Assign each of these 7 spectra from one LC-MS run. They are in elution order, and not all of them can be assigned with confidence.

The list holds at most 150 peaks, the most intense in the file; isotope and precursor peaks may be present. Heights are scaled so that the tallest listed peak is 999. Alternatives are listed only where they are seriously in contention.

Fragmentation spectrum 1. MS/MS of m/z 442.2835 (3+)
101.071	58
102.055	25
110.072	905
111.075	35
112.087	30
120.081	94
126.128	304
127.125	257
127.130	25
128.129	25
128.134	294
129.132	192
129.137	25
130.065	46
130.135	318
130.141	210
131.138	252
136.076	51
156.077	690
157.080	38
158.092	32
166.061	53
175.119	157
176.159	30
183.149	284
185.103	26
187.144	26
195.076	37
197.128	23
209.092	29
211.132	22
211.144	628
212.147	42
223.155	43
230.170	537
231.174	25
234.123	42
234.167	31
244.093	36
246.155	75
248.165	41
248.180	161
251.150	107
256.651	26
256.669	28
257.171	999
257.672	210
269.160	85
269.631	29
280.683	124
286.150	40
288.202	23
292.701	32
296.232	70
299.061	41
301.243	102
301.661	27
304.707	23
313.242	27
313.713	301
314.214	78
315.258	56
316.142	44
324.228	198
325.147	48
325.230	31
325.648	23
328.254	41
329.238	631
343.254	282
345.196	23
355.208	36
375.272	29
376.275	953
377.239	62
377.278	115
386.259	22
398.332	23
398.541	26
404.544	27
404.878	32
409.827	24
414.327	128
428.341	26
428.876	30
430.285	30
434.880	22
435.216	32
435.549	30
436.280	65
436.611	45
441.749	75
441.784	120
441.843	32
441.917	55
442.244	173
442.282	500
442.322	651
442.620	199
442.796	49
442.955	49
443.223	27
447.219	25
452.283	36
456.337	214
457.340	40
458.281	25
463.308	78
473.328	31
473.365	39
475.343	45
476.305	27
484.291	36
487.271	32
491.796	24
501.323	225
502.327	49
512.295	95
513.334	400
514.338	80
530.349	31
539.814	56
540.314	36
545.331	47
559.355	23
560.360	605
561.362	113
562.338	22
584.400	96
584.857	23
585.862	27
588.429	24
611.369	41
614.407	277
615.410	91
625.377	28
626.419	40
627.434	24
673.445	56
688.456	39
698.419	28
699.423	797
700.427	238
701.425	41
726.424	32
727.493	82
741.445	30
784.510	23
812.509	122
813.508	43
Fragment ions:
y2^2+ 257.17
y1 376.28
immonium H 110.07
b4 699.42
tag ion 230.17
precursor^3+ 442.28
y2 513.33
reporter ion 130.14
reporter ion 126.13
y3^2+ 313.71
reporter ion 128.13
b1 343.25
reporter ion 127.13
reporter ion 131.14
b4 isotope 700.43
b2 456.34
reporter ion 130.14
y2^2+ isotope 257.67
precursor^3+ isotope 442.62
reporter ion 129.13
b5 812.51
y1 isotope 377.28
internal LH 251.15
b3 584.40
y2 isotope 514.34
y3^2+ isotope 314.21
precursor-H2O^3+ 436.28
immonium Q 101.07
a1 315.26
precursor^3+ 2nd isotope 442.96
precursor-H2O^3+ isotope 436.61
internal LH-CO 223.16
b5 isotope 813.51
b4 2nd isotope 701.43
b2 isotope 457.34
y3 626.42
internal QD 244.09
immonium H isotope 111.08
y4 741.45
a2 428.34
reporter ion 128.13
tag ion isotope 231.17
reporter ion 127.13
reporter ion 129.14
y6^2+ 491.80
a5 784.51
Best hit: (+229.16)-LIQDLHK(+229.16) - confident
Modifications: a TMT 6/10/11-plex tag on the N-terminus and a TMT 6/10/11-plex tag on K7 | Explained intensity: 53% | From protein: Deoxyhypusine synthase (DQK91_21460, A0A6P1ZAN3) | Location: 254-260 | Species: Oceanidesulfovibrio marinus | Observed mass: 1323.829 Da | Specificity: one end was not made by the enzyme

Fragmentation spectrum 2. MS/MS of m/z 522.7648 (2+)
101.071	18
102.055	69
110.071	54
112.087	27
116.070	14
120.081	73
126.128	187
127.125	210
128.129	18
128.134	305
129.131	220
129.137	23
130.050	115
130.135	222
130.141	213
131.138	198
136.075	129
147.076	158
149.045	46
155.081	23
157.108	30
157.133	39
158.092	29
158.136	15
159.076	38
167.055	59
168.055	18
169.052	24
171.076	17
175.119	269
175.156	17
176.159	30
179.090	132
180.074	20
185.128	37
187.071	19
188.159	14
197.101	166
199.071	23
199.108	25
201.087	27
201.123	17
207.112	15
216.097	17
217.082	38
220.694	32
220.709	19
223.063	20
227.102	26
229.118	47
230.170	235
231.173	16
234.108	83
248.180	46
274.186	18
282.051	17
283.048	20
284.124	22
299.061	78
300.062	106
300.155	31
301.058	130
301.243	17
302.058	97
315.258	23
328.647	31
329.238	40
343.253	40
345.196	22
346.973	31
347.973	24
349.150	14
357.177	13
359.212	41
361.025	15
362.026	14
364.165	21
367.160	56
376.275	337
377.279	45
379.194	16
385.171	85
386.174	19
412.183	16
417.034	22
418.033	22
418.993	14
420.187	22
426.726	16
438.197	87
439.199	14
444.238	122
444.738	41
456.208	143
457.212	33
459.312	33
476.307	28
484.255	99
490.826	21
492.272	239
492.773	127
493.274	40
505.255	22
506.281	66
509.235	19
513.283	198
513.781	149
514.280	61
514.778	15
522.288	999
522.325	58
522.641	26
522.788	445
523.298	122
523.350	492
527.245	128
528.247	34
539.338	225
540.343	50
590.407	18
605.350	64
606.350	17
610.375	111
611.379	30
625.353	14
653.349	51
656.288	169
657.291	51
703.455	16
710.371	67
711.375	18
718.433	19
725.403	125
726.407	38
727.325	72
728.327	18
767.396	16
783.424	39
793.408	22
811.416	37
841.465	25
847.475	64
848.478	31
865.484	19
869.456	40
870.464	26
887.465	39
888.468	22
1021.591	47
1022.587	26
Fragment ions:
reporter ion 128.13
tag ion 230.17
reporter ion 130.14
reporter ion 129.13
reporter ion 130.14
reporter ion 127.13
reporter ion 131.14
reporter ion 126.13
y1 147.08
y2 234.11
immonium F 120.08
immonium E 102.06
b4 710.37
b2 506.28
b3 653.35
b1 359.21
a5 783.42
y2-NH3 217.08
b5 811.42
reporter ion 129.14
b5-H2O 793.41
reporter ion 128.13
immonium Q 101.07
b4 isotope 711.38
y2-H2O 216.10
tag ion isotope 231.17
a3 625.35
Best hit: (+229.16)-EFFGTSQ - leaning
Observed mass: 1043.515 Da

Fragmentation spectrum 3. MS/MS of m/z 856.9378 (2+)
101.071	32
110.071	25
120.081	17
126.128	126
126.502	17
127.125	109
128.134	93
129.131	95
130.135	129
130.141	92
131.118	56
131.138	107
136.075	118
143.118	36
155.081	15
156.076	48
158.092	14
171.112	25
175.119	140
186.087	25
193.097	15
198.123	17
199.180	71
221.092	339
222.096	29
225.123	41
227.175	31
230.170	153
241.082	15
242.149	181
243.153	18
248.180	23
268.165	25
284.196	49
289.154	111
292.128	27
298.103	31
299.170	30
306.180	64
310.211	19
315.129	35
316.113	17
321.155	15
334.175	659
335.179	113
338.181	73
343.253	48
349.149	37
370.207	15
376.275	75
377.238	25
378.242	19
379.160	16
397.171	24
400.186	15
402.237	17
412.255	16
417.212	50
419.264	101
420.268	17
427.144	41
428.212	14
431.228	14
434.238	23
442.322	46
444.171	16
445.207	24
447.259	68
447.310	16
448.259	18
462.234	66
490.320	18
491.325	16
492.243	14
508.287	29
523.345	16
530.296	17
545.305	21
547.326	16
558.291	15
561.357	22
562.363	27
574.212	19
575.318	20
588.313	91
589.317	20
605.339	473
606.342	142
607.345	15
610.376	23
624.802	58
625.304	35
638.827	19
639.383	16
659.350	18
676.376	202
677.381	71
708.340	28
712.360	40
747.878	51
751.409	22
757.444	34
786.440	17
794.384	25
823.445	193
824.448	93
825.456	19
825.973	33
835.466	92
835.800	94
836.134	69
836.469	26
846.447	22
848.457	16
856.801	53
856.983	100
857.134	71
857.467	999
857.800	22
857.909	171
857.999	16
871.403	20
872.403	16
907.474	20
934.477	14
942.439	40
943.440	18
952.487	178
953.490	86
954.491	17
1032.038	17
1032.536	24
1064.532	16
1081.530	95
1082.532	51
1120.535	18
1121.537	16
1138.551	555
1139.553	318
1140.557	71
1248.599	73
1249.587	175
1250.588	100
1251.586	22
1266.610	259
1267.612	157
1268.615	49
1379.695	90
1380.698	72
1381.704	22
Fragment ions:
b3 334.18
y10 1138.55
y5 605.34
b2 221.09
y10 isotope 1139.55
y11 1266.61
y6 676.38
y7 823.45
internal IQ 242.15
y8 952.49
y11-NH3 1249.59
y11 isotope 1267.61
y5 isotope 606.34
y1 175.12
reporter ion 130.14
reporter ion 126.13
immonium Y 136.08
b3 isotope 335.18
reporter ion 127.13
reporter ion 131.14
a4 419.26
y11-NH3 isotope 1250.59
reporter ion 129.13
y9 1081.53
reporter ion 128.13
y7 isotope 824.45
reporter ion 130.14
y5-NH3 588.31
y12 1379.70
y8 isotope 953.49
y2 338.18
y11-H2O 1248.60
y12 isotope 1380.70
internal II-CO 199.18
y6 isotope 677.38
y10 2nd isotope 1140.56
b4 447.26
a3 306.18
y11-H2O^2+ 624.80
y9 isotope 1082.53
y11 2nd isotope 1268.62
internal GII 284.20
internal GI-CO 143.12
y11-H2O^2+ isotope 625.30
internal QGE 315.13
immonium Q 101.07
internal GEE-H2O 298.10
internal II 227.18
internal IQG 299.17
y4 508.29
b2 isotope 222.10
internal GI 171.11
internal PGL 268.17
internal QG 186.09
internal EFAP 445.21
y3-NH3 434.24
y12 2nd isotope 1381.70
y11-NH3 2nd isotope 1251.59
b5 575.32
y5-NH3 isotope 589.32
y7 2nd isotope 825.46
b4 isotope 448.26
y10-H2O 1120.54
internal IQ isotope 243.15
y6-NH3 659.35
internal GEE 316.11
a4 isotope 420.27
y8 2nd isotope 954.49
immonium F 120.08
internal QGEE 444.17
a5 547.33
internal GIIQ 412.26
y10-H2O isotope 1121.54
b5-NH3 558.29
y2-NH3 321.16
a2 193.10
internal PG 155.08
y5 2nd isotope 607.35
internal IQGE 428.21
y8-H2O 934.48
y1-NH3 158.09
internal PGLY 431.23
Best hit: YGIIQGEEFAPGLYR - confident
Modifications: none | Explained intensity: 68% | From protein: UTP--glucose-1-phosphate uridylyltransferase (galU, A0A6P1ZF85) | Location: 169-183 | Species: Oceanidesulfovibrio marinus | Observed mass: 1711.861 Da

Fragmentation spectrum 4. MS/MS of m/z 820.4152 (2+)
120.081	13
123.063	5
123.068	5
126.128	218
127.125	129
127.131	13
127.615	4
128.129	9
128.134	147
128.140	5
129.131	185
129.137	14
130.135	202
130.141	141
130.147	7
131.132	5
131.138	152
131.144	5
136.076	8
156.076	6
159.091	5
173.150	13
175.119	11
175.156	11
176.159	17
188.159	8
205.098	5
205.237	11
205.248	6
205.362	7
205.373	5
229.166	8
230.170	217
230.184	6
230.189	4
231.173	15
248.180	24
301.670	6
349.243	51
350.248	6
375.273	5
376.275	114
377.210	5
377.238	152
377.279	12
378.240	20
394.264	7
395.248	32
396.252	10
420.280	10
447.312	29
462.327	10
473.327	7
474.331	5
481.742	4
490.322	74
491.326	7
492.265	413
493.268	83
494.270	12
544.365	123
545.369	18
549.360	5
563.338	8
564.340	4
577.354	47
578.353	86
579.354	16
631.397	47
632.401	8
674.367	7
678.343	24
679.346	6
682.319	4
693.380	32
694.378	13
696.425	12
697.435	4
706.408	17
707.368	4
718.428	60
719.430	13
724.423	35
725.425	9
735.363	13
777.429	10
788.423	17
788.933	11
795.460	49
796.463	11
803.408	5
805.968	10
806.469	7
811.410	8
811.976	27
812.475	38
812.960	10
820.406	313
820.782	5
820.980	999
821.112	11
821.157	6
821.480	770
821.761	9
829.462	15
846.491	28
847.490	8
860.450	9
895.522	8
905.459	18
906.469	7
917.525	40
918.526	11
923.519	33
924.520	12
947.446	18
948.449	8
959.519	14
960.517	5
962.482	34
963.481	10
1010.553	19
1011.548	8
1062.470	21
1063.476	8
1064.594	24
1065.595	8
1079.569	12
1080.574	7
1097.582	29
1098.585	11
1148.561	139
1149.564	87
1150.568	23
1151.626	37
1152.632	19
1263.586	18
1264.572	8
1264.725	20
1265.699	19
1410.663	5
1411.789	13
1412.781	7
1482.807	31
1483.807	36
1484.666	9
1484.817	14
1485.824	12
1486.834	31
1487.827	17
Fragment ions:
b2 492.27
reporter ion 126.13
tag ion 230.17
reporter ion 130.14
reporter ion 129.13
reporter ion 131.14
b1 377.24
reporter ion 128.13
reporter ion 130.14
y8 1148.56
reporter ion 127.13
y1 376.28
y8 isotope 1149.56
y3 578.35
b2 isotope 493.27
a1 349.24
y7 962.48
y4 693.38
y2 447.31
b3 678.34
y8 2nd isotope 1150.57
b7 1062.47
b1 isotope 378.24
b6 947.45
y6 905.46
y9 1263.59
y3 isotope 579.35
tag ion isotope 231.17
reporter ion 129.14
immonium F 120.08
y4 isotope 694.38
b4 735.36
reporter ion 127.13
y1 isotope 377.28
b2 2nd isotope 494.27
y7 isotope 963.48
reporter ion 128.13
precursor-H2O^2+ 811.41
b7 isotope 1063.48
b6 isotope 948.45
y6 isotope 906.47
reporter ion 130.15
a1 isotope 350.25
b3 isotope 679.35
immonium W 159.09
reporter ion 131.13
reporter ion 128.14
reporter ion 131.14
a4 707.37
y7^2+ 481.74
Best hit: (+229.16)-FN(+0.98)WGPDDMAK(+229.16) - confident
Modifications: a TMT 6/10/11-plex tag on the N-terminus, deamidation on N2 and a TMT 6/10/11-plex tag on K10 | Explained intensity: 45% | From protein: Glycine betaine ABC transporter substrate-binding protein (DQK91_03140, A0A6P1ZJF1) | Location: 243-252 | Species: Oceanidesulfovibrio marinus | Observed mass: 1638.816 Da

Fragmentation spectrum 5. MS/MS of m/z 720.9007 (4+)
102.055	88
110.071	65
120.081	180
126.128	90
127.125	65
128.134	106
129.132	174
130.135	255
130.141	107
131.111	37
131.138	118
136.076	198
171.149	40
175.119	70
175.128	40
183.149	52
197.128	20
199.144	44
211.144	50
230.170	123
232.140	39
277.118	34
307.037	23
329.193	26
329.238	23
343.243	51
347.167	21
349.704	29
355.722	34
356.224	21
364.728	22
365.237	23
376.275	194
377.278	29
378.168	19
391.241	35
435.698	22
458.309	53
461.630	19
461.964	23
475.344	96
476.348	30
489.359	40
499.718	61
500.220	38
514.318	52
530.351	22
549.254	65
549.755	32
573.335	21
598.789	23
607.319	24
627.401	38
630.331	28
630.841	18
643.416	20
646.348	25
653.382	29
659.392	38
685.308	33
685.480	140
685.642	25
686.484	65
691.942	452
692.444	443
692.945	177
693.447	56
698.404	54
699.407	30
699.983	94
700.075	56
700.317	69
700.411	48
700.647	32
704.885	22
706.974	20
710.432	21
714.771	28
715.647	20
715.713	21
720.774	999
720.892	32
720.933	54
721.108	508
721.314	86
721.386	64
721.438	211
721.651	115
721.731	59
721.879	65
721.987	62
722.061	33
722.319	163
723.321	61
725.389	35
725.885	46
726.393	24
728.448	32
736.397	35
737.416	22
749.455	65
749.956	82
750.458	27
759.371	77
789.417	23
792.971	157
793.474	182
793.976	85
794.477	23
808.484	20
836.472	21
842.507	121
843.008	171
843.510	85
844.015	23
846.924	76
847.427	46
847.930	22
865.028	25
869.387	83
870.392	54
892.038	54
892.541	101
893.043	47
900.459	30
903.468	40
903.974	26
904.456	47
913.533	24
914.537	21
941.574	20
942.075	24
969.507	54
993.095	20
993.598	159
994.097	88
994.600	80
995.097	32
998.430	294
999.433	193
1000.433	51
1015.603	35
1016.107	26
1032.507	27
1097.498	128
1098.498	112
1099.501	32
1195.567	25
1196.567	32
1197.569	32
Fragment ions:
y8^2+ 691.94
y8^2+ isotope 692.44
b6 998.43
reporter ion 130.14
y1 376.28
b6 isotope 999.43
y10^2+ isotope 793.47
immonium F 120.08
y8^2+ 2nd isotope 692.95
reporter ion 129.13
y11^2+ isotope 843.01
y10^2+ 792.97
y4 685.48
b7 1097.50
tag ion 230.17
y11^2+ 842.51
reporter ion 131.14
b7 isotope 1098.50
reporter ion 130.14
reporter ion 128.13
y12^2+ isotope 892.54
y2 475.34
reporter ion 126.13
immonium E 102.06
y11^2+ 2nd isotope 843.51
y10^2+ 2nd isotope 793.98
b5 869.39
y9^2+ isotope 749.96
reporter ion 127.13
y9^2+ 749.46
y4 isotope 686.48
y8^2+ 3rd isotope 693.45
b5 isotope 870.39
internal PNK(+229.16)E 698.40
y12^2+ 892.04
b6 2nd isotope 1000.43
y4^2+ 343.24
y12^2+ 2nd isotope 893.04
b8 1196.57
b8 isotope 1197.57
b7 2nd isotope 1099.50
y2 isotope 476.35
internal PNK(+229.16)E isotope 699.41
y1 isotope 377.28
y9^2+ 2nd isotope 750.46
y13^2+ isotope 942.08
y8^3+ isotope 461.96
y11^2+ 3rd isotope 844.02
y10^2+ 3rd isotope 794.48
y7^2+ 643.42
y13^2+ 941.57
y8^3+ 461.63
Best hit: (+229.16)-DFDDFEVVVSDPNK(+229.16)EPIVK(+229.16) via the M+1 peak - confident
Modifications: a TMT 6/10/11-plex tag on the N-terminus, a TMT 6/10/11-plex tag on K14 and a TMT 6/10/11-plex tag on K19 | Explained intensity: 48% | Observed mass: 2879.574 Da (M+1 peak)

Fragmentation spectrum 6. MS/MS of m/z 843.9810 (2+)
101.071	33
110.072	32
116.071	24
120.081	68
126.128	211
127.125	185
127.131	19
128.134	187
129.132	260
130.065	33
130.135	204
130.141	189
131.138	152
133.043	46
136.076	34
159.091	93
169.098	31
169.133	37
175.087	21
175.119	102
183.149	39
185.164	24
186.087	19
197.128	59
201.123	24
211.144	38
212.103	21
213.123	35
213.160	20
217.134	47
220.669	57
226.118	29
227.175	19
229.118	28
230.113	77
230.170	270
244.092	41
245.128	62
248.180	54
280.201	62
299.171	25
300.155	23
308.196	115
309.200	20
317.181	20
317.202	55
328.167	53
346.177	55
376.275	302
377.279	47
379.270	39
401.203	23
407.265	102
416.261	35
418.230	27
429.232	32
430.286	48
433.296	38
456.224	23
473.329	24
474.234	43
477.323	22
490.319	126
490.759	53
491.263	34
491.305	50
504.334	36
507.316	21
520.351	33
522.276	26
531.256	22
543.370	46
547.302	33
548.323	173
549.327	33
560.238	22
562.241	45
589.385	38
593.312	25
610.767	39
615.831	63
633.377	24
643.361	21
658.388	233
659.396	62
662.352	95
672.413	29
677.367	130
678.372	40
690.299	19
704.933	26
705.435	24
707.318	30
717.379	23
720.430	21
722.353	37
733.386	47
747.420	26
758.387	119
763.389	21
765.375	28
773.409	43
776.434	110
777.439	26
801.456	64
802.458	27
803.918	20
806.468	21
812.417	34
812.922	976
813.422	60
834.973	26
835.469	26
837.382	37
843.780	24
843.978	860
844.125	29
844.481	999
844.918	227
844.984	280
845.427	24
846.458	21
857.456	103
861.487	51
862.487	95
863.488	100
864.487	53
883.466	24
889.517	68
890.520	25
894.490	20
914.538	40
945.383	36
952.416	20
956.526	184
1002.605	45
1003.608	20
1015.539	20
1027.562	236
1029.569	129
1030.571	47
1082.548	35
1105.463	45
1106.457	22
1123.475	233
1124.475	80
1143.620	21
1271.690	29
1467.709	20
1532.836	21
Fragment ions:
precursor^2+ isotope 844.48
precursor^2+ 843.98
precursor^2+ 2nd isotope 844.98
tag ion 230.17
reporter ion 129.13
y5 658.39
reporter ion 126.13
reporter ion 130.14
reporter ion 130.14
reporter ion 128.13
reporter ion 127.13
reporter ion 131.14
y11-NH3^2+ 677.37
b7 1029.57
y1 175.12
b5 801.46
y5 isotope 659.40
b1 317.20
b2 430.29
b7 isotope 1030.57
b3 543.37
y6 773.41
b6 914.54
y3 416.26
immonium Q 101.07
b9 1271.69
b4 672.41
b5 isotope 802.46
precursor-H2O^2+ 834.97
precursor-H2O^2+ isotope 835.47
y8 1015.54
reporter ion 127.13
Best hit: (+229.16)-SLLEELN(+0.98)LEQLR - fairly confident
Modifications: a TMT 6/10/11-plex tag on the N-terminus and deamidation on N7 | Explained intensity: 42% | From protein: DNA-directed RNA polymerase subunit beta' (rpoC, A0A6P1ZI03) | Location: 193-204 | Species: Oceanidesulfovibrio marinus | Observed mass: 1685.947 Da

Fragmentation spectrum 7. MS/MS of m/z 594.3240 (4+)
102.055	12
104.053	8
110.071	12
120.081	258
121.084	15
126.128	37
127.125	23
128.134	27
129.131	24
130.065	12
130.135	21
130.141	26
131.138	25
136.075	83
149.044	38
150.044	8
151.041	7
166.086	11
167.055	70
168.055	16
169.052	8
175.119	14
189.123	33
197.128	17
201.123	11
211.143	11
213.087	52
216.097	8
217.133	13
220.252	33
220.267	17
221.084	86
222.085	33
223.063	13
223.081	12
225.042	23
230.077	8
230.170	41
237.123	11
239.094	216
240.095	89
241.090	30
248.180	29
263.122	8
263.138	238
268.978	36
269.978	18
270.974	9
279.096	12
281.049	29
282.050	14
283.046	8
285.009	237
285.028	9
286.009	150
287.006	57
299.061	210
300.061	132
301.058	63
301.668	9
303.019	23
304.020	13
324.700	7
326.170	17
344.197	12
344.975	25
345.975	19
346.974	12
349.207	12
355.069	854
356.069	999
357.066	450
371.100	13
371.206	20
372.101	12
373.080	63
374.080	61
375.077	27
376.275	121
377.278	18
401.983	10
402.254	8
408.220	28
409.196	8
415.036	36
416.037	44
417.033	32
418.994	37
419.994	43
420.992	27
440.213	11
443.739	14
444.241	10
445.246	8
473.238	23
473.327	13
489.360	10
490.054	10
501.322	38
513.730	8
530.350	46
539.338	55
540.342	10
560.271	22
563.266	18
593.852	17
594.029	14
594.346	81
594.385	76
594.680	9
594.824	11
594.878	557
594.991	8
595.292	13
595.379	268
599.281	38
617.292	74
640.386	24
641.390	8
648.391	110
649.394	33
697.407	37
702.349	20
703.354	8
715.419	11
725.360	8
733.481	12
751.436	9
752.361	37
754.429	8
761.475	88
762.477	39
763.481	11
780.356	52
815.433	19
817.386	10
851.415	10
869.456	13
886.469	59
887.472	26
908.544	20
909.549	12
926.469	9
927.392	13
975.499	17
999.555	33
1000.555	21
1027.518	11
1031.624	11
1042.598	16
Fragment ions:
immonium F 120.08
y1 376.28
b4 648.39
b5 761.48
immonium Y 136.08
y2 539.34
tag ion 230.17
b5 isotope 762.48
b3 501.32
reporter ion 126.13
b4 isotope 649.39
reporter ion 128.13
reporter ion 130.14
reporter ion 131.14
reporter ion 129.13
y3 640.39
reporter ion 127.13
reporter ion 130.14
b6 908.54
y1 isotope 377.28
immonium F isotope 121.08
y5 869.46
a3 473.33
b6 isotope 909.55
a5 733.48
b5 2nd isotope 763.48
y7 1027.52
y2 isotope 540.34
y6 926.47
y4 754.43
b2 402.25
y11-NH3^2+ 725.36
y3 isotope 641.39
Best hit: (+229.16)-ATVFIFPDLNTGN(+0.98)NTYK(+229.16) - tentative; or (+229.16)-ATVFIFPDLNTGNN(+0.98)TYK(+229.16) - tentative
Observed mass: 2373.267 Da

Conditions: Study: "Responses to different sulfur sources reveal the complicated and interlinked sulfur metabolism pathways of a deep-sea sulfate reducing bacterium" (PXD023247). The biological material was derived from Oceanidesulfovibrio marinus. Conditions of this sample: run type: fraction series; strain: CS1; material: cells. Cleavage enzyme: trypsin. Acquisition details: instrument Q Exactive Plus, fragmentation HCD.